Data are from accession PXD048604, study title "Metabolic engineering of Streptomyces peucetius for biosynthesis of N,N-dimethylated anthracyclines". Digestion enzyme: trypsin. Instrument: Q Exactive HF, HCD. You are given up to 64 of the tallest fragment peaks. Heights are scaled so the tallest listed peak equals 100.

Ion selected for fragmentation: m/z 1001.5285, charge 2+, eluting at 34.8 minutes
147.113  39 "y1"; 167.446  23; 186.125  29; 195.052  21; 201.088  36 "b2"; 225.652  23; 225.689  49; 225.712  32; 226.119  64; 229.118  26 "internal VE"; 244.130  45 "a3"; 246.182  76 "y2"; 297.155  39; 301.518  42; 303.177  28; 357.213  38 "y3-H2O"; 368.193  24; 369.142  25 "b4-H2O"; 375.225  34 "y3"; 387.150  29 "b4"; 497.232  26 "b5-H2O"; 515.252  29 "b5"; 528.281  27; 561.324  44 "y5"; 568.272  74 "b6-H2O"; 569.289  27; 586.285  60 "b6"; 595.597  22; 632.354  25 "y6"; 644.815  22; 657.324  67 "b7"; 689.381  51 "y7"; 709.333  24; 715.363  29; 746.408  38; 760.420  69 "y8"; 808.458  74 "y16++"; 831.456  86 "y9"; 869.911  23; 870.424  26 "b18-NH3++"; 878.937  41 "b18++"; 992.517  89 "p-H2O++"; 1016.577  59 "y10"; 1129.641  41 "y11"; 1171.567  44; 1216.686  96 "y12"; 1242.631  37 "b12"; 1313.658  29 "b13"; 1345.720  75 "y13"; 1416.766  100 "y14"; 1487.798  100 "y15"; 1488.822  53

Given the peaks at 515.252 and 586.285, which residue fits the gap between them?
That is a gap of 71.033, so it matches alanine (A) (residue mass 71.037).

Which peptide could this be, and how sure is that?
EAADKAAESLK[Carbamidomethyl]AAGASVEVK - good, 90%

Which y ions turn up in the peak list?
y1, y2, y3, y5, y6, y7, y8, y9, y10, y11, y12, y13, y14, y15 and y16.

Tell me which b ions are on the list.
b2, b4, b5, b6, b7, b12, b13 and b18.

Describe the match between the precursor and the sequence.
With a calculated m/z of 1001.5262, the error comes to +2.3 ppm.

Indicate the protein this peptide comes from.
Large ribosomal subunit protein bL12 (rplL, A0ABY6I9Y2), residues 108 to 127.